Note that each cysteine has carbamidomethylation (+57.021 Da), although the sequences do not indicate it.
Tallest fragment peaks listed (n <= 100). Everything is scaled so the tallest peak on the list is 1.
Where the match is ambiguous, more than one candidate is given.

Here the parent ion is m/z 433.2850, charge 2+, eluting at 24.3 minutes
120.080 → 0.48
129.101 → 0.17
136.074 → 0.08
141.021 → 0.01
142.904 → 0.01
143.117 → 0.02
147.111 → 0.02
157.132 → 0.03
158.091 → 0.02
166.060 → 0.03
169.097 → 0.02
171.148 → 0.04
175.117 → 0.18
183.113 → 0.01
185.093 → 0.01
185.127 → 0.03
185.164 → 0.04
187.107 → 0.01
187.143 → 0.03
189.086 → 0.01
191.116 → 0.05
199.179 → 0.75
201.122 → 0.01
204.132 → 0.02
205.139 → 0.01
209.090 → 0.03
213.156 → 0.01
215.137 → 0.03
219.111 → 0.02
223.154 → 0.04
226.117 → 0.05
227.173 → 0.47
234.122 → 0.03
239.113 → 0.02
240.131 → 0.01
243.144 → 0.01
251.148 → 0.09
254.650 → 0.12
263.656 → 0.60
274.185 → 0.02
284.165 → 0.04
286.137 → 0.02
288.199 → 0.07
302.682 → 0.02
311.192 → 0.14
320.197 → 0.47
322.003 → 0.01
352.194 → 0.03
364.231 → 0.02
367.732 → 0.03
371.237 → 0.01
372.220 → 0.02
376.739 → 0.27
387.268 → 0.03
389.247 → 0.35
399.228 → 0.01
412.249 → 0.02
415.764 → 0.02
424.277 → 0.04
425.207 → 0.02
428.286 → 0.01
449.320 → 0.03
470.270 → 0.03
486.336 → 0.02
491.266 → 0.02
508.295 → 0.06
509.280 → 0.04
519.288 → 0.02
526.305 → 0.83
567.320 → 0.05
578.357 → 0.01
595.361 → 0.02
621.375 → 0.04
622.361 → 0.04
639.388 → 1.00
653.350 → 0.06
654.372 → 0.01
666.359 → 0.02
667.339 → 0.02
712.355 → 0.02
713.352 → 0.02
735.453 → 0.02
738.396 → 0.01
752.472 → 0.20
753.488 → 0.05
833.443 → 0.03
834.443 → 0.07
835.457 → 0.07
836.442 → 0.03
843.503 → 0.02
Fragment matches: y5 (639.388), y4 (526.305), a2 (199.179), y4 2+ (263.656), b2 (227.173), y5 2+ (320.197), y3 (389.247), y6 2+ (376.739), y6 (752.472), y1 (175.117), y5-H2O 2+ (311.192), y4-H2O 2+ (254.650), LH internal (251.148), y2 (288.199), y4-H2O (508.295), y4-NH3 (509.280), LH-CO internal (223.154), y5-NH3 (622.361), y5-H2O (621.375), parent-H2O 2+ (424.277), y6-H2O 2+ (367.732), TI-CO internal (187.143), LHT internal (352.194), TI internal (215.137), HT internal (239.113), y3-NH3 (372.220), LLH internal (364.231), y1-NH3 (158.091), b5 (578.357), y3-H2O (371.237)
Call: LLLHTIR (very high, 99%)
Modifications: none; Chemical formula: C40H72N12O9; Monoisotopic mass: 864.5545 Da; Bond coverage: 6 of 6; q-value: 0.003; Measured neutral mass: 864.555 Da; Residues the ladder does not order: none

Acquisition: Enzymatic digestion was performed using trypsin. Instrument and fragmentation method: Orbitrap Exploris 480, HCD.